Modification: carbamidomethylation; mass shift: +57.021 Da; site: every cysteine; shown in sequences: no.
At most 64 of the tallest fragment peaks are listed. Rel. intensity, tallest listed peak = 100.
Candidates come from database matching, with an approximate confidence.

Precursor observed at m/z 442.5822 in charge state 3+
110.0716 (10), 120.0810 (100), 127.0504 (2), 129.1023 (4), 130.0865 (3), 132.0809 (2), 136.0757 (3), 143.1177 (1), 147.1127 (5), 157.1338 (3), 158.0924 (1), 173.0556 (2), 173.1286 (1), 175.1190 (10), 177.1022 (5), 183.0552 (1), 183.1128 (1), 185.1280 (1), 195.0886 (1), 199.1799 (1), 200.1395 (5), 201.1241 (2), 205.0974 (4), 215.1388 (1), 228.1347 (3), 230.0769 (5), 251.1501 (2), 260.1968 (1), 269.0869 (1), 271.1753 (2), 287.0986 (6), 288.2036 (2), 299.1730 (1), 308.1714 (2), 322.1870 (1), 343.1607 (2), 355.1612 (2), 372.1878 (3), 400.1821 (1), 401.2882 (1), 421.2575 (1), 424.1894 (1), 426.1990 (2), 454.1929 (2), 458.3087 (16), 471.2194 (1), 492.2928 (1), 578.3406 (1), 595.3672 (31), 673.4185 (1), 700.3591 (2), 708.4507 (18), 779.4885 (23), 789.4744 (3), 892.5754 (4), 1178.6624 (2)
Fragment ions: 175.1190 is y1 +R | 288.2036 is y2 +L | 401.2882 is y3 +L | 458.3087 is y4 +G | 595.3672 is y5 +H | 708.4507 is y6 +L | 779.4885 is y7 +A | 892.5754 is y8 +L | 1178.6624 is y11 +GDN | 205.0974 is b2 +FG | 158.0924 is y1-NH3 | 271.1753 is y2-NH3 | 578.3406 is y5-NH3 | 177.1022 is a2 | 157.1338 is internal LA-CO | 173.0556 is internal GD | 185.1280 is internal LA | 195.0886 is internal HG | 200.1395 is internal NL-CO | 228.1347 is internal NL | 230.0769 is internal DN | 251.1501 is internal LH | 287.0986 is internal GDN | 299.1730 is internal NLA | 308.1714 is internal LHG | 322.1870 is internal ALH | 343.1607 is internal DNL | 400.1821 is internal GDNL | 421.2575 is internal LHGL | 110.0716 is immonium H | 120.0810 is immonium F
Plausible peptides:
1) FGDNLALHGLLR	very high
Mods: none | Precursor error: -0.3 ppm | Cleavages seen: 10 of 11 | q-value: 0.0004 | Stretches of unproven order: D3-N4

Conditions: The study covers Spodoptera frugiperda and Trichoplusia ni. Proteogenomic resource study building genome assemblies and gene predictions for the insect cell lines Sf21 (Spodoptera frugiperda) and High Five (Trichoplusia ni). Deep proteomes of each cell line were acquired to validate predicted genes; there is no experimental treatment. Sample conditions: strain: Sf21; material: cells; extract: tryptic peptides, high pH reversed-phase prefractionated; method: MaxQuant Andromeda peak list, HCD FTMS. Enzyme: trypsin. Charge deconvolution was applied to those fragments whose charge was readable.